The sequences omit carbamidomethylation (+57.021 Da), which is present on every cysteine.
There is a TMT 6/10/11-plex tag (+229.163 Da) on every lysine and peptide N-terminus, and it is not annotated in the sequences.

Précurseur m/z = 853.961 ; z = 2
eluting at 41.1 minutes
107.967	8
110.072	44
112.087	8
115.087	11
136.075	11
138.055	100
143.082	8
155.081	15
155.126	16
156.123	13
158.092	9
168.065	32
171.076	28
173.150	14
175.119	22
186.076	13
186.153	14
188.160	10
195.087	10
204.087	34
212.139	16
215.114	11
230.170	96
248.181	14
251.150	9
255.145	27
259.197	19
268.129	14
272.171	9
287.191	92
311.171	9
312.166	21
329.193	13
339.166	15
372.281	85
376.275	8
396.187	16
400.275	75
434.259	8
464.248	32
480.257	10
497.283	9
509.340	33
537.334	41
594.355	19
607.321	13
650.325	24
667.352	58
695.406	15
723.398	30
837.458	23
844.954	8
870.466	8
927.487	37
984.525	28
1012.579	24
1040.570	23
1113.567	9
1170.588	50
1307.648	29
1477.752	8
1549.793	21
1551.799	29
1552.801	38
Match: GLHGEFGLP(+15.99)GPAGPR (75%); else anything else (25%)
Observed mass: 1705.907 Da
Fragment matches: imm H (110.072), imm R-NH3 (112.087), int P(+15.99)G-CO (143.082), int GP (155.081), y1-NH3 (158.092), int P(+15.99)G (171.076), y1 (175.119), int HG (195.087), cleaved tag (230.170), int LH (251.150), y2-NH3 (255.145), a1 (259.197), int P(+15.99)GP (268.129), y2 (272.171), b1 (287.191), y3-NH3 (312.166), y3 (329.193), int P(+15.99)GPA (339.166), a2 (372.281), int P(+15.99)GPAG (396.187), b2 (400.275), b7^2 (464.248), y5-NH3 (480.257), y5 (497.283), a3 (509.340), b3 (537.334), b4 (594.355), y7-NH3 (650.325), y7 (667.352), a5 (695.406), b5 (723.398), y9 (837.458), prec-H2O^2 (844.954), b6 (870.466), b7 (927.487), y10 (984.525), a8 (1012.579), b8 (1040.570), y11 (1113.567), y12 (1170.588), y13 (1307.648)

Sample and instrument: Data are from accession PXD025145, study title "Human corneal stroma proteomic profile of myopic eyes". Organism of origin: Homo sapiens. Recorded for this sample: run type: fraction series; material: corneal stroma tissue (surgical lenticule); clinical group: myopia; tmt channels: low myopia (3 pools) and high myopia (3 pools); fraction: fraction 11. The digesting enzyme was trypsin. Fragment spectra were generated by HCD and measured on Q Exactive.